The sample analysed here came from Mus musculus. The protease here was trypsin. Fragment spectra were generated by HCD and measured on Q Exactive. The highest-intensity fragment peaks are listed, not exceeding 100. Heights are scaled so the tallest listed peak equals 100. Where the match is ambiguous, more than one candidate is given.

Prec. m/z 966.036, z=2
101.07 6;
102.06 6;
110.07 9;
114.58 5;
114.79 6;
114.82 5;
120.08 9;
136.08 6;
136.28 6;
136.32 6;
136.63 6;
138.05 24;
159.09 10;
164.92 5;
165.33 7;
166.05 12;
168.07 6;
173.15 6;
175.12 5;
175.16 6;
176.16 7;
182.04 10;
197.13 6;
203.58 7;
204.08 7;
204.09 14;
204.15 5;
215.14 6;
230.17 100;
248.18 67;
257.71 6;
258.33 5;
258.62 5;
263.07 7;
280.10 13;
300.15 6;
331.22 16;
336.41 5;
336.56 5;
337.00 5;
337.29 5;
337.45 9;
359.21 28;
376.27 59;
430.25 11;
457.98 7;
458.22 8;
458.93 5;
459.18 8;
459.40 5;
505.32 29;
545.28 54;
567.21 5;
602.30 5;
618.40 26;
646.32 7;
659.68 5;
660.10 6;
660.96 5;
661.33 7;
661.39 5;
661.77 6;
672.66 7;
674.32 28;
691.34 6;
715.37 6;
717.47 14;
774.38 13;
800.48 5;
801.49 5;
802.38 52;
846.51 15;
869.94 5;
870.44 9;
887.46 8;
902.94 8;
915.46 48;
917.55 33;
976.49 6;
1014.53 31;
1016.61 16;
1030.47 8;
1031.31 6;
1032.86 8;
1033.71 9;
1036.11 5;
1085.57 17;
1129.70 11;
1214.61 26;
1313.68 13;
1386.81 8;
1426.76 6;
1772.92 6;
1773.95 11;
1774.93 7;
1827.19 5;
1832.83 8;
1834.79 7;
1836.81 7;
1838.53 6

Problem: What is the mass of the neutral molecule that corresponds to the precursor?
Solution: Evaluating 2 × (m/z − 1.00728) gives 1930.057 Da.

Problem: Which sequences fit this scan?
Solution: [TMT6plex]-EADEQLVAEVIEK[TMT6plex]
ID confidence: 99%

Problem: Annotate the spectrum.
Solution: imm(Q) at 101.07, imm(E) at 102.06, cleaved tag at 230.17, VAE internal at 300.15, a1 at 331.22, b1 at 359.21, y1 at 376.27, b2 at 430.25, y2 at 505.32, b3 at 545.28, y3 at 618.40, a4 at 646.32, b4 at 674.32, y4 at 717.47, a5 at 774.38, b5 at 802.38, y5 at 846.51, a6 at 887.46, b6 at 915.46, y6 at 917.55, b7 at 1014.53, y7 at 1016.61, b8 at 1085.57, y8 at 1129.70, b9 at 1214.61, b10 at 1313.68, y10 at 1386.81, b11 at 1426.76

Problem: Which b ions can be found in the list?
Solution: b1, b2, b3, b4, b5, b6, b7, b8, b9, b10 and b11.